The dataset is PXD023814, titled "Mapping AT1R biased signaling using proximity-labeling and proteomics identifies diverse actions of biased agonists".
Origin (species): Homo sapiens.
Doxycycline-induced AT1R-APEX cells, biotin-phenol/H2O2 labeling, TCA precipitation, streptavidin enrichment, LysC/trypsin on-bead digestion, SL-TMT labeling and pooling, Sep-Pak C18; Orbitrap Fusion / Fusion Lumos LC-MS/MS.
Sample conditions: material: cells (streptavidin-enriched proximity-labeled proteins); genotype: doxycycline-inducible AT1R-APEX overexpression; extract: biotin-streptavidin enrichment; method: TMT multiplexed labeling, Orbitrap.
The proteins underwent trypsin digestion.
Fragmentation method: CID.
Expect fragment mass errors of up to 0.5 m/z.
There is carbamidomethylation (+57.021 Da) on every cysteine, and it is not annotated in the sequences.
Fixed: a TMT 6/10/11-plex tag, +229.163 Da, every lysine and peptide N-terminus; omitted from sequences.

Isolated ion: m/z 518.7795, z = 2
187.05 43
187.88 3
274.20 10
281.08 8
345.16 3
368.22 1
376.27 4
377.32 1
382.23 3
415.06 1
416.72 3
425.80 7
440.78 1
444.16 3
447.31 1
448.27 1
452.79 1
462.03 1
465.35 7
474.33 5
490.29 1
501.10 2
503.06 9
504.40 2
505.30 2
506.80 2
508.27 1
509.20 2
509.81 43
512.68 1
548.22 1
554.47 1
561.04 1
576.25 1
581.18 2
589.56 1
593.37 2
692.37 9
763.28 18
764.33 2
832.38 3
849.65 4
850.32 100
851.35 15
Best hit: DFTVASPA
How sure: 0.95
Mods: only the fixed ones
Molecular formula: C44[13C]4H74N9[15N]O15
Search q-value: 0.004
Residues whose order the peaks leave open: D1-T3, V4-A5, P7-A8
Peak labels: 187.05 -> y2; 274.20 -> y3; 444.16 -> y5; 474.33 -> b2-H2O; 509.81 -> prec-H2O 2+; 692.37 -> y7 or b4; 763.28 -> b5; 764.33 -> b5 13C; 832.38 -> b6-H2O; 850.32 -> b6; 851.35 -> b6 13C